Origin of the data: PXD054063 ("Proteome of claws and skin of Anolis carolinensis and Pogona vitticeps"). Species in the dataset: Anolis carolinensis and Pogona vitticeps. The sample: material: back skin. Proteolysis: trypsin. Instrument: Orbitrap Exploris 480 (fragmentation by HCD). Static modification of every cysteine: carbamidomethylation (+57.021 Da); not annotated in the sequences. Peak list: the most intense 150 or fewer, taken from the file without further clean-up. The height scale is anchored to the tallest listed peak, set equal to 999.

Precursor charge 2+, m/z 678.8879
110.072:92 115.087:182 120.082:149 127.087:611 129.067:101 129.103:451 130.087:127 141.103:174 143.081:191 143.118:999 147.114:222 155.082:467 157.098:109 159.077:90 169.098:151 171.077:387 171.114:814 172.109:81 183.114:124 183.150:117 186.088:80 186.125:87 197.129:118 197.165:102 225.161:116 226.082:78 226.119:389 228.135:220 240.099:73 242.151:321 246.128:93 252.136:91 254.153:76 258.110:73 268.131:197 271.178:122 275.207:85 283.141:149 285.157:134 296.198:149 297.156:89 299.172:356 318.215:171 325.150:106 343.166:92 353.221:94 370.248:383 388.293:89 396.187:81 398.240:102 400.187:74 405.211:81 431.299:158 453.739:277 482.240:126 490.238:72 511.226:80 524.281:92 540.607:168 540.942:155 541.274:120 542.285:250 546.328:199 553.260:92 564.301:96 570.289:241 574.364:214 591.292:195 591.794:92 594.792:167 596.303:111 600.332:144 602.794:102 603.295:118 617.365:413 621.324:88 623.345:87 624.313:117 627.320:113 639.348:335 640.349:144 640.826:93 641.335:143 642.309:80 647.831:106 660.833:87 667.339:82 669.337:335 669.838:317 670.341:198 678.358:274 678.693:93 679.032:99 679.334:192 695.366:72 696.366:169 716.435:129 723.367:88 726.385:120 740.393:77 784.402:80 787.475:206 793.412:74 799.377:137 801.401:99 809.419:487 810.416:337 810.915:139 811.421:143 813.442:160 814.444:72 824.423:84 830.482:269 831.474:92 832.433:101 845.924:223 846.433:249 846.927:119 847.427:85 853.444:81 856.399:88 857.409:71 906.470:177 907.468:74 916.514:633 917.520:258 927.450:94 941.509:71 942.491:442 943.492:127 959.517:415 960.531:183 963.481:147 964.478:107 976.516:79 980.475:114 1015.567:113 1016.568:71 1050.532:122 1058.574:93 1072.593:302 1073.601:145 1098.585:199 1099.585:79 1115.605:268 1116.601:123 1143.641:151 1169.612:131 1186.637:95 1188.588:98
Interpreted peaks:
  129.103 y1-H2O
  130.087 y1-NH3
  143.118 a2
  147.114 y1
  171.114 b2
  228.135 internal AGV
  242.151 b3
  271.178 a4
  285.157 internal NVA
  299.172 b4
  318.215 y2
  370.248 a5
  398.240 b5
  400.187 internal GVEN
  431.299 y3
  546.328 y4
  600.332 y5-NH3
  617.365 y5
  624.313 b7-NH3
  641.335 b7
  716.435 y6
  723.367 b8-NH3
  740.393 b8
  793.412 b9-H2O
  813.442 y7-NH3
  814.444 y7-NH3 M+1
  830.482 y7
  941.509 y8-H2O
  942.491 y8-NH3
  943.492 y8-NH3 M+1
  959.517 y8
  1058.574 y9
  1098.585 y10-NH3
  1099.585 y10-NH3 M+1
  1115.605 y10
  1116.601 y10 M+1
  1169.612 y11-NH3
  1186.637 y11
Best hit: GLAGVENVADLK[+43.0058]K 90%
Modified residues: carbamylation on K12
Formula: C58H101N17O20
Backbone bonds with an ion: 11 of 12
Protein: Alpha-1,4 glucan phosphorylase (PYGM, A0A6J0UG01)
Protein positions: 18-30
Observed mass: 1355.761 Da
Order not fixed by the main ion series: G1-L2